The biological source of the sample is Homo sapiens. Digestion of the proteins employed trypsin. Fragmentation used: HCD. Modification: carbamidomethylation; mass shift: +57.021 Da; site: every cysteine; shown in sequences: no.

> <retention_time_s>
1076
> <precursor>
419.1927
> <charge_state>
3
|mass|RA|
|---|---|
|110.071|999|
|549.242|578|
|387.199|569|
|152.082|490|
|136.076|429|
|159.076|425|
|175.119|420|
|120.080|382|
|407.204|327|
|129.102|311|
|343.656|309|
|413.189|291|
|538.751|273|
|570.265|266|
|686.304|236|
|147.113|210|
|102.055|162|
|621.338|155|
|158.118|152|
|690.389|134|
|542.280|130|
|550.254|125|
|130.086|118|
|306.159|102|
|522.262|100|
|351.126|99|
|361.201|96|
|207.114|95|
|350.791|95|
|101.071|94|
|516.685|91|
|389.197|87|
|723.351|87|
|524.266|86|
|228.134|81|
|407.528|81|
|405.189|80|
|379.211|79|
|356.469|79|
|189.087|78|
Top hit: (ac)-HGGLYHENMR 99%
Elemental formula: C53H78N18O16S; Explained intensity: 57%; Cleavages seen: 6 of 9; Protein: Complement factor H (CFH, P08603); Position in protein: 332-341; Species: Homo sapiens; Measured neutral mass: 1254.556 Da
Fragment annotation: imm E (102.055); imm H (110.071); imm Y (136.076); a_1+ (152.082); y_1+ (175.119); internal GGL (228.134); y_2+ (306.159); y_5++ (343.656); a_4+ (379.211); b_4-H2O+ (389.197); b_4+ (407.204); prec-H2O+++ (413.189); y_9++ (538.751); y_4+ (549.242); b_5+ (570.265); y_5+ (686.304)